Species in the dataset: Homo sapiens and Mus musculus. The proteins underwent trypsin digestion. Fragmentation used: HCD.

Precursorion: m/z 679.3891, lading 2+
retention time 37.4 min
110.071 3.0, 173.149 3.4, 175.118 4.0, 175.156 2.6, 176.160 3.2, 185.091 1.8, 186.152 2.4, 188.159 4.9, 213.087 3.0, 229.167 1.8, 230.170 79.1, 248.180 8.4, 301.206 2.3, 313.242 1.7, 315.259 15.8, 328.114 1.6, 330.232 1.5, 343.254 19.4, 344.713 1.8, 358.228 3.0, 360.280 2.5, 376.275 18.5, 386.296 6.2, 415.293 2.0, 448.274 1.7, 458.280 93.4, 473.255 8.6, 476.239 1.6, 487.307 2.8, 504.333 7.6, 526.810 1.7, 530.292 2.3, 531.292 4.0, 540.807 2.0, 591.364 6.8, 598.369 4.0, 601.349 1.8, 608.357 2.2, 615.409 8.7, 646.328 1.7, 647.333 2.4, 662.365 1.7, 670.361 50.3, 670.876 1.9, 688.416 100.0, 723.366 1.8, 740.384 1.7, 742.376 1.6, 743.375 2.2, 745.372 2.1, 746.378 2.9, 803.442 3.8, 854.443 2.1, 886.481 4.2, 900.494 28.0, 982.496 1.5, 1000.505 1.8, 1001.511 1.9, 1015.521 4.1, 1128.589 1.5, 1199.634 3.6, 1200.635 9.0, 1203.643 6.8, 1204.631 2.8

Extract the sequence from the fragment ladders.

Neutral mass 1356.764 Da (precursor m/z 679.3891, 2+).

y ions read from the C-terminal end; the starting point is water plus a proton (19.018):
y1 376.275: +357.257 = K(+229.16)
y2 504.333: +128.058 = Q
y3 591.364: +87.031 = S
y4 688.416: +97.052 = P
y5 803.442: +115.026 = D
y6 900.494: +97.052 = P
y7 1015.521: +115.027 = D
From the last y ion to the whole peptide (MH+): 342.25 = L/I with the terminal +229.16

Take a proton (1.007) as the start and read the b series from the N-terminus:
b1 343.254: +342.247 = L/I with the terminal +229.16
b2 458.280: +115.026 = D
b4 670.361: +212.081 = maybe D + P; order not shown
b6 854.443: +184.082 = maybe P + S; order not shown
b7 982.496: +128.053 = Q
Gap between the last b ion and the whole peptide (MH+, less water): 357.26 = K(+229.16)

The matching sequence is [+229.1629]-LDPDPSQK[+229.1629], which has a calculated mass of 1356.765 Da. Telling L from I takes more than these masses.

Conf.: 99%
Fragment annotation: 185.091 = internal PS, 213.087 = internal DP, 230.170 = cleaved tag, 315.259 = a1, 328.114 = internal DPD, 343.254 = b1, 344.713 = y4++, 376.275 = y1, 458.280 = b2, 487.307 = y2-NH3, 504.333 = y2, 591.364 = y3, 670.361 = b4, 670.876 = precursor-NH3++, 688.416 = y4, 803.442 = y5, 854.443 = b6, 900.494 = y6, 982.496 = b7, 1015.521 = y7